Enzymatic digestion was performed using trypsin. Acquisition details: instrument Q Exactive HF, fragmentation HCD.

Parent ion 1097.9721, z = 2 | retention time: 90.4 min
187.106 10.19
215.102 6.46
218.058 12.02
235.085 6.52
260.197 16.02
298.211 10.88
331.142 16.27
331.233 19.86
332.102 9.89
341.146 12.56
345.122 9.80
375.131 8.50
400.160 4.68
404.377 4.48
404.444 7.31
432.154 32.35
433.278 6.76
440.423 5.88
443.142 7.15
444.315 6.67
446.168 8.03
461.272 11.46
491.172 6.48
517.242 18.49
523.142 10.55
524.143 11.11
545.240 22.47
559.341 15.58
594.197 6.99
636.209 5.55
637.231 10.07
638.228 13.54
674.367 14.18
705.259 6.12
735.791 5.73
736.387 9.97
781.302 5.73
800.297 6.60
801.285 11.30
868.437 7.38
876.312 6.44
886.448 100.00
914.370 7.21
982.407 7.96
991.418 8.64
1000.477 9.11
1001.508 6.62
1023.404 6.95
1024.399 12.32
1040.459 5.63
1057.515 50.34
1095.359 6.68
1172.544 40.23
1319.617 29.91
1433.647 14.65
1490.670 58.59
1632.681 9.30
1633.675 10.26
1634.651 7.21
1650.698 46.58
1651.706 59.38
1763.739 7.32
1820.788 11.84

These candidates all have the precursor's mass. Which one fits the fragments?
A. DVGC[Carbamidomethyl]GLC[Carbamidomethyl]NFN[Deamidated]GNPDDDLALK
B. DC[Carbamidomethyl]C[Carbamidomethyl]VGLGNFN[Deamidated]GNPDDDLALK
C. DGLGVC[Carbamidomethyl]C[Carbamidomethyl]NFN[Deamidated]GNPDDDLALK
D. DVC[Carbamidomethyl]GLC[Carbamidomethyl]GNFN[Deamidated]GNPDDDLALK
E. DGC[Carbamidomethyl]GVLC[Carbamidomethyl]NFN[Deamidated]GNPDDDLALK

Answer: D
Match counts for b and y ions: 15 for A, 15 for B, 13 for C, 21 for D and 13 for E.

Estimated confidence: 0.99
Explained peaks: {"187.11": "a2", "215.10": "b2", "218.06": "internal C[Carbamidomethyl]G", "260.20": "y2", "298.21": "internal LAL", "331.14": "internal C[Carbamidomethyl]GL", "331.23": "y3", "332.10": "internal C[Carbamidomethyl]GN", "375.13": "b3", "432.15": "b4", "443.14": "internal PDDD", "444.32": "y4", "491.17": "internal C[Carbamidomethyl]GLC[Carbamidomethyl]", "517.24": "a5", "545.24": "b5", "559.34": "y5", "674.37": "y6", "705.26": "b6", "868.44": "y8-H2O", "886.45": "y8", "982.41": "y18-NH3++", "1000.48": "y9", "1023.40": "b9", "1040.46": "y19++", "1057.52": "y10", "1172.54": "y11", "1319.62": "y12", "1433.65": "y13", "1490.67": "y14", "1632.68": "y15-H2O", "1633.68": "y15-NH3", "1650.70": "y15", "1651.71": "y15 isotope", "1820.79": "y17"}